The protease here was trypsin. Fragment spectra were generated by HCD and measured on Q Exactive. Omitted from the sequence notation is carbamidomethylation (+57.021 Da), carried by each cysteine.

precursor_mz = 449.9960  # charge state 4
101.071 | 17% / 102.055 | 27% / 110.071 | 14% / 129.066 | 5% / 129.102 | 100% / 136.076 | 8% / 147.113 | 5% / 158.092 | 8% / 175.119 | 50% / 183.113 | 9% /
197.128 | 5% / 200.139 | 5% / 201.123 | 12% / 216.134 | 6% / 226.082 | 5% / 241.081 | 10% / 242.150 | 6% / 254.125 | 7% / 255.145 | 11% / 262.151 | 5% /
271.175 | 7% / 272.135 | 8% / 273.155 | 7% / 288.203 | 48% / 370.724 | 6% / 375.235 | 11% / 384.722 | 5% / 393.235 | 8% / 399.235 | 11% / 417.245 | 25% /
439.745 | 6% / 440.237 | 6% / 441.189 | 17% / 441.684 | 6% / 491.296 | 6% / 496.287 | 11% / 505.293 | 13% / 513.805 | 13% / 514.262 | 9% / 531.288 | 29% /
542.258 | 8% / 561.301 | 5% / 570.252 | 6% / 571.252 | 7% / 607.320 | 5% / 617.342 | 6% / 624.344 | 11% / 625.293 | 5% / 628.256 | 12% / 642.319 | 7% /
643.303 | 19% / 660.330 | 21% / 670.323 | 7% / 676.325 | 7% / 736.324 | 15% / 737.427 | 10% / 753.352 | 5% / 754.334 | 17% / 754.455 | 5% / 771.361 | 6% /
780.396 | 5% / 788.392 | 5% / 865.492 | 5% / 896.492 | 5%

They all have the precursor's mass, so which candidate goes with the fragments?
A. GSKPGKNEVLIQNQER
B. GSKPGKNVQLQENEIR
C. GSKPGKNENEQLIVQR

Answer: B
b and y ions with a match: 2 for A, 10 for B and 2 for C.

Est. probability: 0.99
Annotation:
ion	m/z
y1	175.119
y2	288.203
y3	417.245
y4	531.288
y5	660.330
y6	788.392
b3	273.155
b8++	384.722
b9	896.492
b10++	505.293
y1-NH3	158.092
y2-NH3	271.175
y3-H2O	399.235
y4-NH3	514.262
y5-H2O	642.319
y5-NH3	643.303
y6-NH3	771.361
b3-H2O	255.145
b9-H2O++	439.745
b9-NH3++	440.237
b10-H2O++	496.287
internal SK	216.134
internal QL	242.150
internal PGKNVQ	624.344
imm(Q)	101.071
imm(E)	102.055